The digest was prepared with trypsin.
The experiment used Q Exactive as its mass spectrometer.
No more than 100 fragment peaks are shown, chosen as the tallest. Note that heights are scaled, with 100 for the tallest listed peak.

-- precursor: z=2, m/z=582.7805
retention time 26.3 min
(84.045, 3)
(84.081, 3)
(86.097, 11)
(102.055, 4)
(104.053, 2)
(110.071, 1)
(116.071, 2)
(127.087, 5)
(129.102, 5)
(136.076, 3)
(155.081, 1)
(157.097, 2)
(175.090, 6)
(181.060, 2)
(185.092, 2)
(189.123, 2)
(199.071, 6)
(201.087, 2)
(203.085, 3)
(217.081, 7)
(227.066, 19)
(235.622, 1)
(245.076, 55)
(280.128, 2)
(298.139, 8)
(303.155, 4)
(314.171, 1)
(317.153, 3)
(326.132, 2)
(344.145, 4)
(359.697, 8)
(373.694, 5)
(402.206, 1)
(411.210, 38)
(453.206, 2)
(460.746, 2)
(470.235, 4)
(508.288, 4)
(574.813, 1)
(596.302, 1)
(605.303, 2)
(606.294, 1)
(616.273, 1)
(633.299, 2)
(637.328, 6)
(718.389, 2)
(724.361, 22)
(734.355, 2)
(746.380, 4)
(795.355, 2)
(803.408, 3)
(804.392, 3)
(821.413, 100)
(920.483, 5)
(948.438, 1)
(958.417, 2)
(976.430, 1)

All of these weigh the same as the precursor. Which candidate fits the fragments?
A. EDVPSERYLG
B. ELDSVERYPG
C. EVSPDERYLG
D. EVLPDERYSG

(A)
Matched b and y ions stand at 11 for A, 0 for B, 4 for C and 1 for D.

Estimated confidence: 99%
Peak labels: y2 = 189.123, y4 = 508.288, y5 = 637.328, y6 = 724.361, y7 = 821.413, y7(2+) = 411.210, y8 = 920.483, y8(2+) = 460.746, b2 = 245.076, b3 = 344.145, b8 = 976.430, y7-H2O = 803.408, y7-NH3 = 804.392, y7-H2O(2+) = 402.206, b2-H2O = 227.066, b3-H2O = 326.132, b7-H2O = 795.355, b8-H2O = 958.417, a1 = 102.055, a2 = 217.081, a8 = 948.438, int(PS-CO) = 157.097, int(PS) = 185.092, int(PSER) = 470.235, int(PSERY) = 633.299, int(PSERYL) = 746.380, Imm-E-H2O = 84.045, Imm-L/I = 86.097, Imm-Y = 136.076